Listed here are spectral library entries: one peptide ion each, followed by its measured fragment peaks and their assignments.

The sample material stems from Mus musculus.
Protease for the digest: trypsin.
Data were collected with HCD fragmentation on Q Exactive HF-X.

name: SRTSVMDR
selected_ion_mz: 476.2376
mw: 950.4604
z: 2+
mz: [70.066, 72.081, 74.061, 84.045, 84.081, 86.097, 110.072, 112.087, 120.081, 129.103, 147.113, 175.119, 219.149, 226.156, 227.115, 244.141, 260.197, 274.188, 319.651, 324.128, 354.202, 383.205, 391.164, 513.279, 529.237, 531.284, 568.799, 591.333, 607.288, 628.341, 629.336, 634.333, 642.346, 662.333, 708.336, 709.331, 770.443, 777.356, 778.347, 781.316, 804.384, 805.370, 826.438, 831.330]
relInt: [41, 6, 2, 6, 26, 14, 59, 17, 24, 53, 24, 100, 17, 11, 18, 8, 22, 12, 8, 8, 7, 25, 11, 9, 10, 8, 9, 9, 10, 17, 5, 3, 7, 9, 22, 7, 7, 30, 7, 7, 4, 4, 2, 2]
label: [null, "imm V", "imm T", null, null, null, null, "imm R-NH3", null, null, null, "y1", null, null, "b2-NH3", "b2", null, null, null, null, null, null, null, "b5-H2O", null, "b5", null, null, "y5", null, null, "a6", null, "b6", "y6", null, null, "b7", null, null, null, null, null, null]
Reliability: 98%

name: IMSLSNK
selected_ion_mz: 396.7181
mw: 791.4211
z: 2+
mz: [70.066, 72.081, 74.061, 84.045, 84.081, 86.097, 120.081, 129.102, 130.086, 136.076, 147.113, 169.134, 201.123, 217.137, 226.119, 244.166, 261.155, 269.105, 319.167, 337.177, 348.187, 355.197, 408.224, 461.274, 472.759, 485.283, 486.269, 491.764, 507.295, 537.286, 548.304, 568.264, 579.326, 633.302, 661.335, 679.344]
relInt: [21, 31, 6, 10, 41, 100, 22, 38, 15, 15, 23, 30, 7, 26, 5, 10, 7, 6, 7, 5, 10, 6, 2, 2, 2, 2, 3, 2, 2, 1, 14, 1, 1, 1, 1, 7]
label: [null, null, null, null, "imm K-NH3", "imm L/I", null, "y1-H2O", "y1-NH3", null, "y1", null, "internal SL", "a2", null, null, "y2", null, null, null, "y3", null, null, "y4", null, null, null, null, null, null, "y5", null, null, null, "y6-H2O", "y6"]
Reliability: 99%

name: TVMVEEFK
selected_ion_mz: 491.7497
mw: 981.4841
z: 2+
mz: [70.066, 72.081, 74.061, 84.045, 84.081, 86.097, 120.081, 129.102, 136.076, 147.113, 173.129, 175.119, 201.124, 203.121, 221.129, 227.175, 231.117, 294.181, 300.321, 305.162, 358.160, 360.156, 378.745, 389.237, 423.224, 433.256, 485.288, 533.791, 534.258, 548.770, 552.264, 589.318, 605.306, 626.373, 643.396, 651.338, 671.897, 700.347, 733.374, 739.456, 782.375, 934.542]
relInt: [34, 23, 8, 8, 41, 63, 24, 44, 20, 21, 100, 17, 24, 8, 5, 5, 6, 13, 2, 5, 3, 3, 2, 2, 4, 6, 4, 1, 2, 2, 5, 1, 1, 2, 2, 7, 4, 1, 1, 1, 18, 1]
label: [null, "imm V", "a1", "imm E-H2O", "imm K-NH3", null, "imm F", "y1-H2O", null, "y1", "a2", null, "b2", "internal VM-CO", null, null, "internal VM", "y2", null, null, "internal VEE", "internal MVE", null, null, "y3", null, null, null, "y4-H2O", null, "y4", null, null, null, null, "y5", null, null, null, null, "y6", null]
Reliability: 99%